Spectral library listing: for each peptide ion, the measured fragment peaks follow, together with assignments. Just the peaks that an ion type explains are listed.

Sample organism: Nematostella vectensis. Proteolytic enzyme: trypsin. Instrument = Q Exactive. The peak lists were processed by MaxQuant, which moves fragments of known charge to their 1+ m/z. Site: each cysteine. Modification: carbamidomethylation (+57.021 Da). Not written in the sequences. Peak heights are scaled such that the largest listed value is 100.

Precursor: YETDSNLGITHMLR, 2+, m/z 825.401
136.076 39 immonium Y
175.119 15 y1
217.081 5 int TD
265.118 39 a2
288.203 9 y2
293.113 39 b2
394.160 5 b3
418.154 4 int TDSN
419.243 15 y3
509.185 5 b4
556.302 20 y4
628.819 4 y11++
657.349 51 y5
693.236 3 b6-NH3
770.432 16 y6
823.346 6 b7
827.454 100 y7
940.538 28 y8
1054.584 23 y9
1124.583 4 y10-NH3
1141.616 37 y10
1256.638 19 y11
1339.663 19 y12-H2O
1357.690 70 y12
1468.712 5 y13-H2O
1486.719 12 y13
Conf.: 99%

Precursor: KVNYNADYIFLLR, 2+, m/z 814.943
120.081 5 immonium F
136.076 8 immonium Y
175.119 9 y1
210.160 3 b2-H2O
211.144 2 b2-NH3
228.170 4 b2
288.203 2 y2
324.201 2 b3-H2O
325.186 4 b3-NH3
401.285 3 y3
477.281 3 a4
505.276 2 b4
548.357 6 y4
661.438 4 y5
805.378 3 b7
805.942 6 precursor-H2O++
824.502 14 y6
939.530 10 y7
1010.565 12 y8
1107.584 2 y9-NH3
1124.609 19 y9
1287.673 13 y10
1401.714 31 y11
1500.785 11 y12
1628.881 100 precursor
Conf.: 99%